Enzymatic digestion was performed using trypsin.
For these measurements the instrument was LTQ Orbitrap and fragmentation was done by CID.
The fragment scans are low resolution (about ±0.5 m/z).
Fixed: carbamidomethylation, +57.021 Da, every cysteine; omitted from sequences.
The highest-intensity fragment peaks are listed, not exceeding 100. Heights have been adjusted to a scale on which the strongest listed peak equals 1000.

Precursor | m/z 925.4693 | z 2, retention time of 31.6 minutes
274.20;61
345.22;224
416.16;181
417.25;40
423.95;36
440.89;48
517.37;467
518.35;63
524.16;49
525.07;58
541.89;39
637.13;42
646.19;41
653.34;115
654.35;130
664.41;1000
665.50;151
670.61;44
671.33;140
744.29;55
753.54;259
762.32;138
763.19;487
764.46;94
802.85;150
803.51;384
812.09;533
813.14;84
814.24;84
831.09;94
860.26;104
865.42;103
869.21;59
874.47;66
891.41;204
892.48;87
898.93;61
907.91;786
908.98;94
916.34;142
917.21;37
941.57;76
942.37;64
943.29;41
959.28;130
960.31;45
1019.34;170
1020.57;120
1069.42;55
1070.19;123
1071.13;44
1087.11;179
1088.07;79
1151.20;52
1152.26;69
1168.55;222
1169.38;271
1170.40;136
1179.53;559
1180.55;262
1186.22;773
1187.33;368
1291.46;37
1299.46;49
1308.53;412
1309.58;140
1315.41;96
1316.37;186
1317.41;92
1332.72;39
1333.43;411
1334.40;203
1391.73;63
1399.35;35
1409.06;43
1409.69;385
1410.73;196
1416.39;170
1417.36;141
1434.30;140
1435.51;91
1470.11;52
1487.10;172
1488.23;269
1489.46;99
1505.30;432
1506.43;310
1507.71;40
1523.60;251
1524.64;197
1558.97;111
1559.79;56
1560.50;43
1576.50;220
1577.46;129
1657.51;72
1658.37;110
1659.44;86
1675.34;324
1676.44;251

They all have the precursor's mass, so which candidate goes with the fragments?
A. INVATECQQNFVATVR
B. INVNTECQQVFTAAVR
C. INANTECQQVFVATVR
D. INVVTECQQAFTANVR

INVNTECQQVFTAAVR (B).

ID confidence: 0.99
Peak annotations:
y2+: 274.20
y3+: 345.22
y4+: 416.16
y4+ isotope: 417.25
b4-NH3+: 423.95
y5+: 517.37
y5+ isotope: 518.35
b5-H2O+: 524.16
b5-NH3+: 525.07
b6-H2O+: 653.34
b6-NH3+: 654.35
y6+: 664.41
y6+ isotope: 665.50
b6+: 671.33
y13++: 762.32
y7+: 763.19
y14++: 812.09
b7+: 831.09
y8-NH3+: 874.47
y8+: 891.41
y8+ isotope: 892.48
p-H2O++: 916.34
b8+: 959.28
b8+ isotope: 960.31
y9+: 1019.34
b9-H2O+: 1069.42
b10-H2O+: 1168.55
b10-NH3+: 1169.38
b10-NH3+ isotope: 1170.40
y10+: 1179.53
y10+ isotope: 1180.55
b10+: 1186.22
b10+ isotope: 1187.33
y11-NH3+: 1291.46
y11+: 1308.53
y11+ isotope: 1309.58
b11-H2O+: 1315.41
b11-NH3+: 1316.37
b11-NH3+ isotope: 1317.41
b11+: 1333.43
b11+ isotope: 1334.40
y12-H2O+: 1391.73
y12+: 1409.69
y12+ isotope: 1410.73
y13+: 1523.60
y13+ isotope: 1524.64
b14+: 1576.50
b14+ isotope: 1577.46